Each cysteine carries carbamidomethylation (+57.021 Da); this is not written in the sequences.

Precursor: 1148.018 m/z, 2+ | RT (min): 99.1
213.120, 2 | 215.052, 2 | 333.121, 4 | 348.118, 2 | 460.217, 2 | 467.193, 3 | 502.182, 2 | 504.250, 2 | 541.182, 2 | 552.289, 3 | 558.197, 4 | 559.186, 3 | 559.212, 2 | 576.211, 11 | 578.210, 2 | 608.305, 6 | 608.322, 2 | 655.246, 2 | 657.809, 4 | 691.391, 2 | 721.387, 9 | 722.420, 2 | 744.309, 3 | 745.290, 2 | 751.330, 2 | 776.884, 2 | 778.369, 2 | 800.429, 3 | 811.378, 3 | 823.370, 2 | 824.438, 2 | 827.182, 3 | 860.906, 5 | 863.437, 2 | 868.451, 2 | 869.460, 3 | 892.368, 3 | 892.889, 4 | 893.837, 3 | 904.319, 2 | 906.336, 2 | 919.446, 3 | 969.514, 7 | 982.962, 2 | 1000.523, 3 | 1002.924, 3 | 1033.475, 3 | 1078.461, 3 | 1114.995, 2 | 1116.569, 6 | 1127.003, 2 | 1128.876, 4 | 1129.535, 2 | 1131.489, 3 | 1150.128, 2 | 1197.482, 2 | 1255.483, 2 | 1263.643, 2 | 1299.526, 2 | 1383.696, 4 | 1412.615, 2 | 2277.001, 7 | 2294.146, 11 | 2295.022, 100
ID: ACTQDPACQFFTFINEAFK
Probability: 0.99
Chemical formula: C103H147N25O31S2
Monoisotopic mass: 2294.0136 Da
Explained intensity: 54%
Bond coverage: 10 of 18
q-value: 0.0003
Protein: Plasma kallikrein-like (LOC116066932, A0A8C9Y1Z2)
Observed mass: 2294.021 Da
Explained peaks:
213.120, 2 ? | 215.052, 2 ? | 333.121, 4 b3 | 348.118, 2 ? | 460.217, 2 ? | 467.193, 3 ? | 502.182, 2 ? | 504.250, 2 ? | 541.182, 2 ? | 552.289, 3 ? | 558.197, 4 b5-H2O | 559.186, 3 b5-NH3 | 559.212, 2 ? | 576.211, 11 b5 | 578.210, 2 ? | 608.305, 6 y5 | 608.322, 2 ? | 655.246, 2 b6-H2O | 657.809, 4 ? | 691.391, 2 ? | 721.387, 9 y6 | 722.420, 2 ? | 744.309, 3 b7 | 745.290, 2 ? | 751.330, 2 ? | 776.884, 2 ? | 778.369, 2 ? | 800.429, 3 ? | 811.378, 3 ? | 823.370, 2 ? | 824.438, 2 ? | 827.182, 3 ? | 860.906, 5 ? | 863.437, 2 ? | 868.451, 2 y7 | 869.460, 3 ? | 892.368, 3 ? | 892.889, 4 ? | 893.837, 3 ? | 904.319, 2 b8 | 906.336, 2 ? | 919.446, 3 ? | 969.514, 7 y8 | 982.962, 2 ? | 1000.523, 3 ? | 1002.924, 3 ? | 1033.475, 3 ? | 1078.461, 3 ? | 1114.995, 2 ? | 1116.569, 6 y9 | 1127.003, 2 ? | 1128.876, 4 ? | 1129.535, 2 ? | 1131.489, 3 ? | 1150.128, 2 ? | 1197.482, 2 ? | 1255.483, 2 ? | 1263.643, 2 y10 | 1299.526, 2 ? | 1383.696, 4 ? | 1412.615, 2 ? | 2277.001, 7 ? | 2294.146, 11 ? | 2295.022, 100 p

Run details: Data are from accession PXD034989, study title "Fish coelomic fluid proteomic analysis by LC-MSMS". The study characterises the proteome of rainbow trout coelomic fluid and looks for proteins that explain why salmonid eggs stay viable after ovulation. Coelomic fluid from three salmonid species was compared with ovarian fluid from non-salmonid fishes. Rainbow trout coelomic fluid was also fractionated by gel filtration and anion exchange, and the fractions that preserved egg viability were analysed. The digesting enzyme was trypsin. Run on timsTOF Pro.